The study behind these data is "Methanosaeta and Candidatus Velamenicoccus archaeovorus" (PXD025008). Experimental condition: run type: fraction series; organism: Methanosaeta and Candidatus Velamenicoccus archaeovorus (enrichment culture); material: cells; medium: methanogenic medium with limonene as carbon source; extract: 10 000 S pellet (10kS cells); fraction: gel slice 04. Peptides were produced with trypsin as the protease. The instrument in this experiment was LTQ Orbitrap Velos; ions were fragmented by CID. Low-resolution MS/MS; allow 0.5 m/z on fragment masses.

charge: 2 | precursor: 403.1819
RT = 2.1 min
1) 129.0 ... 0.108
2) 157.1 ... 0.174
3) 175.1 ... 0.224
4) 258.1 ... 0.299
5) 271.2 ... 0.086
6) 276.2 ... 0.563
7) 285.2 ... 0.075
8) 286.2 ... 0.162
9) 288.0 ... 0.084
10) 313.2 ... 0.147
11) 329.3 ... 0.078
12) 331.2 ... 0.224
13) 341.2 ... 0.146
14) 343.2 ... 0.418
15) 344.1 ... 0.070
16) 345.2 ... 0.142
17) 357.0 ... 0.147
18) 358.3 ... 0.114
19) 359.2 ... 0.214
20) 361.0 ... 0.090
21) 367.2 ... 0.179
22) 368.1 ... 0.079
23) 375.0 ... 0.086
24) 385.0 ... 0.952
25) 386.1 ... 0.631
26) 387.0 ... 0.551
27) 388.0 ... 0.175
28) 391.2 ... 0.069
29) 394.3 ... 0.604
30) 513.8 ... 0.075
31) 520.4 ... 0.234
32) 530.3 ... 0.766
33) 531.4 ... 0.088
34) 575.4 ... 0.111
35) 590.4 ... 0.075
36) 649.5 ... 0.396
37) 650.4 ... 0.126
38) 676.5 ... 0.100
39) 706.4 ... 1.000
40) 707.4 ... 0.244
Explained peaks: a2 or y1-H2O at 129.0, b2 at 157.1, a3 or y2-H2O at 258.1, y2 at 276.2, b3 at 286.2, y3 at 391.2, prec-H2O++ at 394.3, y4 at 520.4, b5 at 530.3, b5 iso1 at 531.4, y5 at 649.5, y5 iso1 at 650.4, y6 at 706.4, y6 iso1 at 707.4
Match: VGEEDEK
P(correct): 99%
Formula: C32H52N8O16
Precursor error: -1.1 ppm
Explained intensity: 48%
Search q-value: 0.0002
Measured neutral mass: 804.349 Da
Residues the ladder does not order: E6-K7